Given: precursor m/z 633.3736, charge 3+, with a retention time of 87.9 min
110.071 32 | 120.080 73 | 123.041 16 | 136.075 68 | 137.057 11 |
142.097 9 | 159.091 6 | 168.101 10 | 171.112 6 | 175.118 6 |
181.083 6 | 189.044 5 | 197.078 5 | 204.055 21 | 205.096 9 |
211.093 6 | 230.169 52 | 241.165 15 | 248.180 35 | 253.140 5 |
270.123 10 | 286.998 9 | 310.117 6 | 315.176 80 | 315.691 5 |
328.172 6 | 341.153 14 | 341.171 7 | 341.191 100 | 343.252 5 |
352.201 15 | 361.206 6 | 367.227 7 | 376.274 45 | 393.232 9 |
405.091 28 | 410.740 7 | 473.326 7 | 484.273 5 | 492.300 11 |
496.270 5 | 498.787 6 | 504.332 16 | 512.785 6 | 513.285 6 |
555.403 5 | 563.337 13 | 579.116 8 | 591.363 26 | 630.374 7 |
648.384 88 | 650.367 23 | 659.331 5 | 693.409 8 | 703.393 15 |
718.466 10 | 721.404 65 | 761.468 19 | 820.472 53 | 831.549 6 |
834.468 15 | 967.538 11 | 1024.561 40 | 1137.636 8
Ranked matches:
1) (+229.16)-YVASAVFGLIGSQK(+229.16): 0.99
Modified residues: a TMT 6/10/11-plex tag on the N-terminus and a TMT 6/10/11-plex tag on K14
Explained intensity: 54%
From protein: WD repeat-containing protein 3 (Wdr3, Q8BHB4)
Fragment assignments: {"376.274": "y1", "504.332": "y2", "591.363": "y3", "648.384": "y4", "761.468": "y5", "393.232": "b1", "492.300": "b2", "563.337": "b3", "650.367": "b4", "721.404": "b5", "820.472": "b6", "967.538": "b7", "1024.561": "b8", "1137.636": "b9", "630.374": "y4-H2O", "315.691": "y4-H2O^2+", "703.393": "b5-H2O", "693.409": "a5", "171.112": "internal VA", "205.096": "internal FG", "120.080": "Imm-F", "136.075": "Imm-Y", "230.169": "tag ion"}

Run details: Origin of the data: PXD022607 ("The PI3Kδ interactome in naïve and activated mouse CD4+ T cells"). The sample originates from Mus musculus. Experimental condition: material: CD4+ T cell blasts; extract: streptavidin affinity purification; mixed: p110δ-AviTag vs control pull-down, unstimulated vs TCR-stimulated. The proteins underwent trypsin digestion. The measurements used Q Exactive Plus as the mass spectrometer and HCD for fragmentation.